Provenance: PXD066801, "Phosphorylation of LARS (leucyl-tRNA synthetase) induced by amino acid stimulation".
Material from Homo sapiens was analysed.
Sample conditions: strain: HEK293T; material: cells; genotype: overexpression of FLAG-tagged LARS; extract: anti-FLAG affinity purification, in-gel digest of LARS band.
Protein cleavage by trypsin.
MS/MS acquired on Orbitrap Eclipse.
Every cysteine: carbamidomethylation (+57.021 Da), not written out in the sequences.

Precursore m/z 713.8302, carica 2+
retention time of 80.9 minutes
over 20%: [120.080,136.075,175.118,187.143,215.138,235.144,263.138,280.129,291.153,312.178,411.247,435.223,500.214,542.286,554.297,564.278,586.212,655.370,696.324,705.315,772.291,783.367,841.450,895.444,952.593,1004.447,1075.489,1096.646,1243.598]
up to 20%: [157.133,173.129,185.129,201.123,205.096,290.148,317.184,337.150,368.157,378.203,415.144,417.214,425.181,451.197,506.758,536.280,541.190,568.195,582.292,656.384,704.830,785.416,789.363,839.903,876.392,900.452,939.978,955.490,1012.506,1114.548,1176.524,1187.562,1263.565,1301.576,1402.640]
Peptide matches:
1. [Gln->pyro-Glu]-QTSDGNWLMVHR - secure
Elemental formula: C61H91N19O19S
Theoretical neutral mass: 1425.6459 Da
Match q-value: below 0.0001
Source protein: Copine-3 (CPNE3, O75131)
Position in protein: 168-179
Observed mass: 1425.646 Da
Order not fixed by the main ion series: Q1-S3
Peak assignments:
* 175.118 = y1
* 312.178 = y2
* 411.247 = y3
* 542.286 = y4
* 655.370 = y5
* 841.450 = y6
* 955.490 = y7
* 1012.506 = y8
* 506.758 = y8++
* 564.278 = y9++
* 415.144 = b4
* 586.212 = b6
* 772.291 = b7
* 568.195 = b6-H2O
* 704.830 = precursor-H2O++
* 705.315 = precursor-NH3++
Looks chimeric with: YVELFLNSTAGASGGAYEHR/3 at m/z 714.68, with b2 263.138, y7 789.363, y8 876.392, y10 1004.447, y11 1075.489, y13 1263.565